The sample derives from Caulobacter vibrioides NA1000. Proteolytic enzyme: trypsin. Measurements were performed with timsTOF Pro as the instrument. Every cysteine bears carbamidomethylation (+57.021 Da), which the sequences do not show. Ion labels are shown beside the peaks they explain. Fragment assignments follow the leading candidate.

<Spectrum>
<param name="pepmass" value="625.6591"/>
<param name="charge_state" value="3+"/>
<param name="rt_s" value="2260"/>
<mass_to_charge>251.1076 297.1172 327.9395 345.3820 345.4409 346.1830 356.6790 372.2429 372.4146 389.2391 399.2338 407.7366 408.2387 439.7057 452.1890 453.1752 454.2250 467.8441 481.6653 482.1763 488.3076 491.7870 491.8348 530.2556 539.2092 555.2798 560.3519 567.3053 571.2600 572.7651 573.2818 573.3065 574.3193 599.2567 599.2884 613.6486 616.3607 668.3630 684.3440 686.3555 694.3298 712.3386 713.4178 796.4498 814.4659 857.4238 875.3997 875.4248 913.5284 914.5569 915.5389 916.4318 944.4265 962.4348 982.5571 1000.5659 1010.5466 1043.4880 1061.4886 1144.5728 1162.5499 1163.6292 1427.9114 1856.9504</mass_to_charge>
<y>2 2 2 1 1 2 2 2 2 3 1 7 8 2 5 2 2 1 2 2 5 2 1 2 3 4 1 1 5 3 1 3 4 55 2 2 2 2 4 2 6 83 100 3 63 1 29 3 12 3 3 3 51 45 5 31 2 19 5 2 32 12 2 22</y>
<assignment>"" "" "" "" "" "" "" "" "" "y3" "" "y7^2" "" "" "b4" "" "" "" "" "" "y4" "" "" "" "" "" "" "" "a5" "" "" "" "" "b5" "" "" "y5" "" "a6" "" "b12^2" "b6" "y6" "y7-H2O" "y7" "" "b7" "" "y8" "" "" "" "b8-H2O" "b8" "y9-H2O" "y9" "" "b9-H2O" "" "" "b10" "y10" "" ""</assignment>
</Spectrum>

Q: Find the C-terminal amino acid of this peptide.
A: Lysine, symbol K.

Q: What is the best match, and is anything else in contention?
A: HQADFIYSVTPQVELK
P(correct): 99%
Other possibilities: none found